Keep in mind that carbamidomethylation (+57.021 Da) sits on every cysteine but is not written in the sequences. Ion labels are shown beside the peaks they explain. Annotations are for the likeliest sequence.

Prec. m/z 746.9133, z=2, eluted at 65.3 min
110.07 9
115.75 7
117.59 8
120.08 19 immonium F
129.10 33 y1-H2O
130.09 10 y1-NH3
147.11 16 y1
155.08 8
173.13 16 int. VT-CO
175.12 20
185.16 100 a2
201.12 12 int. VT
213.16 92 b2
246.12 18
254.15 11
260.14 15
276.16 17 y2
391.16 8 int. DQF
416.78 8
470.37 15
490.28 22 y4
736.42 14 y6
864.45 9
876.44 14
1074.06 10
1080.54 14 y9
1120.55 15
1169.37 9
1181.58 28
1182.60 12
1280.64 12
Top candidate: IVVTTDQFVTLEK
Match probability: 0.99
Monoisotopic mass: 1491.8185 Da
Explained intensity: 62%
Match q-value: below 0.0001
Order not fixed by the main ion series: I1-V2, V3-T4, T5-Q7, F8-V9, T10-L11

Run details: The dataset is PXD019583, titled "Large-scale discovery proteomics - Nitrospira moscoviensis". Sample source (organism): Nitrospira moscoviensis. Sample details: run type: fraction series; strain: M-1; genome: NZ_CP011801.1; material: cells; medium: NOB mineral salts medium with nitrite; setting: membrane bioreactor, steady state; extract: soluble protein fraction, high pH reversed-phase fractionated; fraction: high pH fraction 8. The sample was digested using trypsin. Instrument of acquisition: Q Exactive.